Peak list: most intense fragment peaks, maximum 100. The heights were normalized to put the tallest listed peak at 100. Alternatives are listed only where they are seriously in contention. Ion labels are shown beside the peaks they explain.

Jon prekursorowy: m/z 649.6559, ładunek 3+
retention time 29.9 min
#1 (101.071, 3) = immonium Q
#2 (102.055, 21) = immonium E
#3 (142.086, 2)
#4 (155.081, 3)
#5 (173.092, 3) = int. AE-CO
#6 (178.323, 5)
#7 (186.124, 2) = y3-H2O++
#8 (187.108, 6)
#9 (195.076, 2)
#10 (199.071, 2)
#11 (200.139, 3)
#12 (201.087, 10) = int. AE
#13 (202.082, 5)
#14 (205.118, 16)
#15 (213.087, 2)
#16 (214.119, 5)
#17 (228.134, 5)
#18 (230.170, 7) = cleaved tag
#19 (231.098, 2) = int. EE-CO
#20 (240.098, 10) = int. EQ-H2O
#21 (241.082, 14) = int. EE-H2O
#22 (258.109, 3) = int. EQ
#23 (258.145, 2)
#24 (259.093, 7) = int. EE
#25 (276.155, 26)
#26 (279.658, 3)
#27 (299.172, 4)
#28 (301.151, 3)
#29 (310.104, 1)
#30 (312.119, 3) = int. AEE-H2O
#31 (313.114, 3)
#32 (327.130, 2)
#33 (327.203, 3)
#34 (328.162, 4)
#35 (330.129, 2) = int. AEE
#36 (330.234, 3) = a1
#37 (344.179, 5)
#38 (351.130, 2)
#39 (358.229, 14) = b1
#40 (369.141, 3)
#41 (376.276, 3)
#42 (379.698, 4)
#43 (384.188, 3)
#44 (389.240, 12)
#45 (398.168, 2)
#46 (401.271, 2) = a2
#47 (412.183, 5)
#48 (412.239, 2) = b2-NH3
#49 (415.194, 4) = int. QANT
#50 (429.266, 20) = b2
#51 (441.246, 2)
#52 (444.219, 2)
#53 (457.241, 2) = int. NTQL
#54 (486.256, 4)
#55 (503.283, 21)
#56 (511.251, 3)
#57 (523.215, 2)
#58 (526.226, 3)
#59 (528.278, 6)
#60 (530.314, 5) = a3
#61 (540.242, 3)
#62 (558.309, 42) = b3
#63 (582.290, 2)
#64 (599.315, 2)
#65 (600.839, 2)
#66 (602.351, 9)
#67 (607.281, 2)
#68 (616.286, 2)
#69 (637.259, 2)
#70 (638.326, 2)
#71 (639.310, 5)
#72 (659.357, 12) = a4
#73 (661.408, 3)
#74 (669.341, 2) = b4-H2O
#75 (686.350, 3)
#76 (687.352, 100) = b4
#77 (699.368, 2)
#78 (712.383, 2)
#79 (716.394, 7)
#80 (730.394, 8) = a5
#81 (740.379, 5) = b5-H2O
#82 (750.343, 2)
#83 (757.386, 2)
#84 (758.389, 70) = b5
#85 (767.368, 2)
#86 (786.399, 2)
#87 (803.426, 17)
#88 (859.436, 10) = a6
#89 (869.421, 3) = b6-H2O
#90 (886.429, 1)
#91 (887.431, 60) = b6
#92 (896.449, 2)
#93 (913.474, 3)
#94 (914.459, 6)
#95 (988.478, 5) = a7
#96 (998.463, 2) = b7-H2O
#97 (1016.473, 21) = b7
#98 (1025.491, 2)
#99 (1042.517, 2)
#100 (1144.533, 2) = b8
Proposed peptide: [+229.1629]-QAEEAEEQANTQLSR[+14.0157] - medium

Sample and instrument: The sample originates from Mus musculus. Sample details: strain: C57BL/6J; material: quadriceps muscle; extract: TiO2 phosphopeptide enrichment (acetyl-lysine flow-through); sex: male; mixed groups: young, aged, aged + Corylin, pooled reference. The protein sample was treated with trypsin for digestion. Instrument of acquisition: Orbitrap Fusion Lumos.